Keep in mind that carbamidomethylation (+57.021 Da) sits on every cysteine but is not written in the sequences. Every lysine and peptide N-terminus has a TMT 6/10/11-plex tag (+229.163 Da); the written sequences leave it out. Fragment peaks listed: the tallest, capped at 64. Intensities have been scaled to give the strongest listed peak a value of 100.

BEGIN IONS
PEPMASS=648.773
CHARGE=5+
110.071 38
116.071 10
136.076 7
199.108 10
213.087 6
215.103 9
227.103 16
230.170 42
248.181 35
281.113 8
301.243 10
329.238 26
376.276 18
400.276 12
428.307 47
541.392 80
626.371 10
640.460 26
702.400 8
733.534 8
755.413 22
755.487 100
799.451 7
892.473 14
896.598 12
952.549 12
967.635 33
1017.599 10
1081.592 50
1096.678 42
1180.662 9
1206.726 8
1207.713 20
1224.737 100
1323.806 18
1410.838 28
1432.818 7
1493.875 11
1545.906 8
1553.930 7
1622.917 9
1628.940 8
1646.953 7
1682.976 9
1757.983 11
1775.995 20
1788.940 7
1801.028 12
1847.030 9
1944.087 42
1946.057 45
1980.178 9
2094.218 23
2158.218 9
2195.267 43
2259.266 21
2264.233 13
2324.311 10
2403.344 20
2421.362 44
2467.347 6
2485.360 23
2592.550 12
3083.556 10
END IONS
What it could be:
* VVIVDPETNKEM[+15.9949]SVQEAYKK, probability 99%
Molecular formula: C133[13C]16H247N29[15N]4O43S; Source protein: Desmoplakin (DSP, P15924); Location: 2466-2485; Protein's organism: Homo sapiens; Neutral mass: 3238.829 Da; Order taken from the database: P6-E7, N9-K10
Identified fragments:
376.276: y1
733.534: y2
896.598: y3
967.635: y4
1096.678: y5
1224.737: y6
1323.806: y7
1410.838: y8
2158.218: y12
2259.266: y13
2485.360: y15
329.238: b1
428.307: b2
541.392: b3
640.460: b4
755.487: b5
1553.930: b10
1682.976: b11
1206.726: y6-18
1207.713: y6-17
1493.875: y9-64
1622.917: y10-64
1980.178: y11-64
2094.218: y12-64
2195.267: y13-64
2324.311: y14-64
2421.362: y15-64
2467.347: y15-18
301.243: a1
199.108: internal PE-28
213.087: internal DP
215.103: internal VD
227.103: internal PE
702.400: internal ETNK
799.451: internal PETNK
136.076: immonium Y
230.170: intact tag

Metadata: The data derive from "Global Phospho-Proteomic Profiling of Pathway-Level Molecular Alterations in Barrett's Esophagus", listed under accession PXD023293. Derived from Homo sapiens. Sample conditions: material: esophageal biopsy; multiplexed: Barrett's esophagus, paired adjacent normal and non-Barrett's control biopsies. The protein sample was treated with trypsin for digestion. The peptides were measured on Q Exactive HF-X. Fragment peaks have been charge-reduced to 1+ wherever their charge could be determined.